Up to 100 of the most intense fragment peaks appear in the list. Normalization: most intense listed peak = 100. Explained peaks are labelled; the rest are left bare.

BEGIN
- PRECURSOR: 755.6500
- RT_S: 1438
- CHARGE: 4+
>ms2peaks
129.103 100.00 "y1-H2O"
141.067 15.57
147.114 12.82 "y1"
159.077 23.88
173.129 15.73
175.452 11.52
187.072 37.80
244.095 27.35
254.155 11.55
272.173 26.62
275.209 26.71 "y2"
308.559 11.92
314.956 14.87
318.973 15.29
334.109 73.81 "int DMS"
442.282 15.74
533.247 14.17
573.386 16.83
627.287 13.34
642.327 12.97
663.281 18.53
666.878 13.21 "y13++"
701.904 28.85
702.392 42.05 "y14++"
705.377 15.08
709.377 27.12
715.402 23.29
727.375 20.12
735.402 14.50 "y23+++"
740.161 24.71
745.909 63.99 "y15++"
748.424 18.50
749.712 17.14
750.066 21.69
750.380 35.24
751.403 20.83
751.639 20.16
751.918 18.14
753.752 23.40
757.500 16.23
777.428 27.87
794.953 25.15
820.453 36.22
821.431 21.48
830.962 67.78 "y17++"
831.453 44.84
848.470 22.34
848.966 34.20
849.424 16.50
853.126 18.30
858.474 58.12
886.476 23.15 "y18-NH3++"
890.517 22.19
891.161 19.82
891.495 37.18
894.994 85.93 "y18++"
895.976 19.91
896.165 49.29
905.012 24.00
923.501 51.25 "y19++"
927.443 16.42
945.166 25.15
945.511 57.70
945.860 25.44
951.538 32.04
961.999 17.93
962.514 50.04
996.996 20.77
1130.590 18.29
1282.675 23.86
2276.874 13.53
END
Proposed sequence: KTPGVDMSTGSLGQGLSAANGM[+15.9949]ALAGKLDKK
Probability: 90%
Elemental formula: C126H219N37O44S2
Bonds covered: 9 of 30
Source protein: 1-deoxy-D-xylulose-5-phosphate synthase (DEACI_0331, A0A8S0WKY8)
Location: 108-138
Organism: Acididesulfobacillus acetoxydans
Observed mass: 3018.571 Da
Order not shown by the fragments: K1-S8, T9-L12, G15-L16, A19-D29

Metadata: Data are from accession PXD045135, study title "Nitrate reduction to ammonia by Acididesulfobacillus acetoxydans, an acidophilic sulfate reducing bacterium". The sample is from Acididesulfobacillus acetoxydans. Protease used: trypsin. Mass spectrometer: Orbitrap Exploris 480. Fragmentation method: HCD.